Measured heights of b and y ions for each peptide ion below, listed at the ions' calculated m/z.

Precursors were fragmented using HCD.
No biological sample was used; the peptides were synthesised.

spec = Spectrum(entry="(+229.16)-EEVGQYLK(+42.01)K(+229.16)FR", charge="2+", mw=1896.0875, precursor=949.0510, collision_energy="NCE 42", msms=[(488.255,1.00,"b2"),(359.213,0.78,"b1"),(772.404,0.39,"b5"),(175.119,0.33,"y1"),(587.324,0.27,"b3"),(644.345,0.22,"b4"),(935.467,0.20,"b6"),(1310.778,0.18,"y8"),(1048.551,0.15,"b7"),(322.187,0.12,"y2"),(1409.847,0.12,"y9"),(679.445,0.09,"y3"),(1538.889,0.09,"y10"),(849.551,0.08,"y4"),(962.635,0.07,"y5"),(1218.657,0.07,"b8"),(1253.757,0.07,"y7"),(1125.698,0.06,"y6"),(788.461,0.04,"b9 2+"),(655.893,0.03,"y8 2+"),(563.353,0.02,"y6 2+")])

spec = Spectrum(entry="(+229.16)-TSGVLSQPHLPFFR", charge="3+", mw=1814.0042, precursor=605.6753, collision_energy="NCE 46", msms=[(574.340,1.00,"b4"),(475.271,0.71,"b3"),(566.309,0.58,"y4"),(687.424,0.38,"b5"),(175.119,0.29,"y1"),(679.393,0.19,"y5"),(913.504,0.14,"y7"),(331.218,0.13,"b1"),(774.456,0.13,"b6"),(418.250,0.12,"b2"),(816.452,0.09,"y6"),(902.514,0.08,"b7"),(322.187,0.06,"y2"),(457.256,0.04,"y7 2+"),(469.256,0.04,"y3"),(1128.595,0.02,"y9"),(340.200,0.01,"y5 2+")])

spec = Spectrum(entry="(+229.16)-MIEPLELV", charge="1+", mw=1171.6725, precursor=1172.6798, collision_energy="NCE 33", msms=[(603.337,1.00,"b3"),(474.295,0.42,"b2"),(361.211,0.41,"b1"),(942.517,0.40,"b6"),(813.474,0.17,"b5"),(1055.601,0.15,"b7"),(700.390,0.10,"b4"),(570.350,0.08,"y5"),(360.213,0.02,"y3"),(699.392,0.02,"y6"),(231.170,0.01,"y2")])

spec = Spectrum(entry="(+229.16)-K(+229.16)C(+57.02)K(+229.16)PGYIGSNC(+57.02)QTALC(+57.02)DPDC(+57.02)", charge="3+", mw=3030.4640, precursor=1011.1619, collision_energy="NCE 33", msms=[(391.128,1.00,"y3"),(179.048,0.29,"y1"),(294.075,0.26,"y2"),(506.155,0.22,"y4"),(1127.108,0.19,"b14 2+"),(1091.589,0.16,"b13 2+"),(1041.066,0.15,"b12 2+"),(767.973,0.13,"b7 2+"),(1183.650,0.12,"b15 2+"),(711.431,0.11,"b6 2+"),(897.021,0.10,"b10 2+"),(977.036,0.09,"b11 2+"),(1321.179,0.09,"b17 2+"),(552.862,0.06,"b3 2+"),(587.428,0.06,"b1"),(666.186,0.06,"y5"),(796.484,0.06,"b8 2+"),(840.000,0.05,"b9 2+"),(1104.717,0.05,"b3"),(779.270,0.03,"y6"),(1263.665,0.03,"b16 2+"),(629.899,0.02,"b5 2+")])

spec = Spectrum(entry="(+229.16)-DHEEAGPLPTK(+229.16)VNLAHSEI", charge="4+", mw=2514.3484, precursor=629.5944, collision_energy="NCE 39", msms=[(370.674,1.00,"b4 2+"),(482.256,0.97,"b2"),(306.153,0.77,"b3 2+"),(434.704,0.74,"b6 2+"),(345.197,0.58,"b1"),(483.230,0.46,"b7 2+"),(241.632,0.41,"b2 2+"),(868.400,0.39,"b6"),(406.193,0.38,"b5 2+"),(611.299,0.32,"b3"),(740.341,0.26,"b4"),(485.235,0.24,"y4"),(719.417,0.23,"y11 2+"),(811.378,0.17,"b5"),(783.400,0.08,"y7"),(539.772,0.06,"b8 2+"),(556.273,0.06,"y5"),(132.102,0.05,"y1"),(348.177,0.04,"y3"),(479.947,0.03,"y11 3+"),(616.340,0.03,"b13 3+"),(852.996,0.03,"y14 2+"),(578.326,0.02,"b12 3+"),(620.367,0.02,"y9 2+"),(669.357,0.02,"y6"),(670.890,0.02,"y10 2+"),(824.485,0.02,"y13 2+"),(924.007,0.02,"b13 2+"),(1078.537,0.02,"b8")])

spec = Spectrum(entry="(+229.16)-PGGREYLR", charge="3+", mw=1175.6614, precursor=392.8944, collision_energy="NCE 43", msms=[(175.119,1.00,"y1"),(299.187,0.27,"b4 2+"),(580.309,0.25,"y4"),(363.708,0.24,"b5 2+"),(384.244,0.24,"b2"),(451.266,0.24,"y3"),(288.203,0.21,"y2"),(441.266,0.21,"b3"),(445.240,0.10,"b6 2+"),(425.730,0.06,"y7 2+")])

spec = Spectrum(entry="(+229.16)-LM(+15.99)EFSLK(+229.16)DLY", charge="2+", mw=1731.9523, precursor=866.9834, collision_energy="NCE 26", msms=[(719.904,1.00,"b8 2+"),(776.446,0.47,"b9 2+"),(343.254,0.19,"b1"),(662.391,0.16,"b7 2+"),(1114.635,0.11,"y7"),(619.332,0.08,"b3"),(767.450,0.08,"y4"),(967.566,0.07,"y6"),(1243.677,0.07,"y8"),(1390.713,0.07,"y9"),(490.290,0.05,"b2"),(766.401,0.05,"b4"),(880.534,0.04,"y5"),(853.433,0.03,"b5"),(966.517,0.03,"b6")])

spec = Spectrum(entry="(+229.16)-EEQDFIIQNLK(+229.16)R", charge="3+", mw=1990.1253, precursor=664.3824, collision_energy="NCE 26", msms=[(630.903,1.00,"y8 2+"),(731.341,0.53,"b4"),(909.014,0.25,"b11 2+"),(991.493,0.21,"b6"),(752.446,0.20,"y10 2+"),(816.967,0.16,"y11 2+"),(878.409,0.15,"b5"),(175.119,0.12,"y1"),(488.255,0.10,"b2"),(359.213,0.07,"b1"),(1104.578,0.07,"b7"),(688.417,0.04,"y9 2+"),(887.562,0.04,"y5"),(1000.646,0.04,"y6"),(500.827,0.03,"y6 2+"),(616.314,0.03,"b3"),(759.504,0.03,"y4"),(380.256,0.02,"y4 2+"),(532.377,0.02,"y2"),(557.369,0.02,"y7 2+")])

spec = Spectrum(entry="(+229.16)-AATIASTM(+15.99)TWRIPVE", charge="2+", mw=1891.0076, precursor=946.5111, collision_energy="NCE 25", msms=[(774.924,1.00,"b12 2+"),(872.984,0.74,"b14 2+"),(344.182,0.56,"y3"),(586.376,0.35,"b4"),(657.413,0.32,"b5"),(718.382,0.31,"b11 2+"),(301.207,0.26,"b1"),(473.292,0.26,"b3"),(372.244,0.23,"b2"),(457.266,0.16,"y4"),(613.367,0.15,"y5"),(1306.646,0.12,"y11"),(1235.609,0.11,"y10"),(744.445,0.10,"b6"),(799.446,0.08,"y6"),(900.494,0.08,"y7"),(1548.841,0.07,"b12"),(823.450,0.05,"b13 2+"),(1047.529,0.05,"y8"),(845.493,0.04,"b7"),(992.528,0.04,"b8"),(1093.576,0.04,"b9"),(1148.577,0.03,"y9"),(1279.655,0.03,"b10"),(1419.730,0.03,"y12"),(1435.756,0.03,"b11"),(1520.778,0.03,"y13"),(1591.815,0.03,"y14"),(247.129,0.02,"y2")])

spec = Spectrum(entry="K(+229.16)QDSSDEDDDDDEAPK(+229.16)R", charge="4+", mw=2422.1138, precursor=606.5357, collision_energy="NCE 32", msms=[(702.826,1.00,"y10 2+"),(824.860,0.71,"y12 2+"),(767.347,0.66,"y11 2+"),(868.376,0.56,"y13 2+"),(645.312,0.53,"y9 2+"),(486.324,0.39,"b2"),(601.351,0.36,"b3"),(587.799,0.28,"y8 2+"),(301.179,0.27,"b3 2+"),(415.258,0.27,"y5 2+"),(530.285,0.24,"y7 2+"),(472.772,0.21,"y6 2+"),(911.892,0.15,"y14 2+"),(969.406,0.15,"y15 2+"),(350.737,0.12,"y4 2+"),(688.383,0.10,"b4"),(344.695,0.09,"b4 2+"),(775.415,0.09,"b5"),(243.666,0.07,"b2 2+"),(175.119,0.06,"y1"),(315.218,0.06,"y3 2+"),(445.724,0.04,"b6 2+"),(890.442,0.04,"b6")])

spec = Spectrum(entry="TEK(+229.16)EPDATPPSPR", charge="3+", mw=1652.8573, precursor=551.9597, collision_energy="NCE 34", msms=[(553.309,1.00,"y5"),(277.158,0.38,"y5 2+"),(717.398,0.33,"b4"),(456.257,0.25,"y4"),(937.474,0.19,"y9"),(588.355,0.16,"b3"),(725.394,0.16,"y7"),(654.357,0.15,"y6"),(294.681,0.14,"b3 2+"),(469.241,0.13,"y9 2+"),(712.391,0.12,"y11 2+"),(231.098,0.11,"b2"),(840.421,0.09,"y8"),(359.204,0.08,"y3"),(500.761,0.08,"b7 2+"),(327.682,0.04,"y6 2+"),(465.243,0.04,"b6 2+"),(1101.562,0.04,"b8"),(175.119,0.03,"y1"),(228.632,0.03,"y4 2+"),(929.478,0.03,"b6"),(272.172,0.02,"y2"),(407.729,0.02,"b5 2+"),(1000.515,0.02,"b7"),(599.811,0.01,"b9 2+")])

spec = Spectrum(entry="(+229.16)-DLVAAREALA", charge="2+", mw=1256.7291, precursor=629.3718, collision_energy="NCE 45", msms=[(345.197,1.00,"b1"),(557.350,0.82,"b3"),(628.387,0.75,"b4"),(458.281,0.62,"b2"),(913.547,0.39,"y9"),(699.424,0.28,"b5"),(428.266,0.26,"b6 2+"),(630.357,0.24,"y6"),(203.139,0.16,"y2"),(701.394,0.13,"y7"),(492.787,0.12,"b7 2+"),(800.462,0.12,"y8"),(528.306,0.10,"b8 2+"),(559.320,0.09,"y5"),(984.568,0.03,"b7"),(584.848,0.02,"b9 2+")])